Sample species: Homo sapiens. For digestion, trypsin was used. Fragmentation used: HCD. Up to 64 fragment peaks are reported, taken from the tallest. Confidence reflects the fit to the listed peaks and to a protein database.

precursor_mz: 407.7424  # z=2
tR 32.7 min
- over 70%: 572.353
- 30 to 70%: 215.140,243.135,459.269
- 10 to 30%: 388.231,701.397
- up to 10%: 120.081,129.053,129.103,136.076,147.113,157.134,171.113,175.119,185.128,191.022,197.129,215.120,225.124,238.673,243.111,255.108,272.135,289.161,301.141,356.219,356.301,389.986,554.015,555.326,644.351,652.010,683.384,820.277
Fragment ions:
157.13	internal LA-CO
171.11	internal AV
175.12	y1
185.13	internal LA
215.14	a2
225.12	b2-H2O
243.14	b2
272.14	y2-NH3
289.16	y2
356.22	b3
388.23	y3
459.27	y4
555.33	y5-NH3
572.35	y5
683.38	y6-H2O
701.40	y6
Interpretation: LELAVNR
Est. probability: 0.99
Other candidates: none close
PTMs: none
Formula: C35H63N11O11
Monoisotopic mass: 813.4709 Da
Precursor mass error: -0.7 ppm
From protein: Leucine-rich repeat-containing protein 39 (LRRC39, Q96DD0)
Measured neutral mass: 813.470 Da
Order not fixed by the main ion series: none